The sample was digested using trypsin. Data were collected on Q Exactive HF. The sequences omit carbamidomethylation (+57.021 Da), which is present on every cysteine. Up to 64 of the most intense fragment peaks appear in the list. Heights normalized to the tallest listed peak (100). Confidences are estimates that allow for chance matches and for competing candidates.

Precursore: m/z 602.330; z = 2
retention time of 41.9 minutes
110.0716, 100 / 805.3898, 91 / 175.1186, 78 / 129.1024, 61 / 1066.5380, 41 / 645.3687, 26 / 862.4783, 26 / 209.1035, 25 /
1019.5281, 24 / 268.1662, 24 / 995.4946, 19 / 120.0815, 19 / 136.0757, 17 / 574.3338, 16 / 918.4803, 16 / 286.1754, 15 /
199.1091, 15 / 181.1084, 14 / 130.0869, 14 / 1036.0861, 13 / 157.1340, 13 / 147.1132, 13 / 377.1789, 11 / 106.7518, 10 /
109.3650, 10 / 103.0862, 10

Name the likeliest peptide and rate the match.
LATLCAQLSAR
Estimated confidence: 0.99

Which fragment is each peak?
y1 175.1186; y5 574.3338; y6 645.3687; y7 805.3898; y8 918.4803; y9 1019.5281; b3 286.1754; b3-H2O 268.1662; a2 157.1340

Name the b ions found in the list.
b3.

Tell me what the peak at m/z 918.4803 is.
Peak at m/z 918.4803, assigned y8: the last 8 residues (LCAQLSAR), charge 1+.

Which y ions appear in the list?
y1, y5, y6, y7, y8 and y9.

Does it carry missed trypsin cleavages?
No missed cleavages.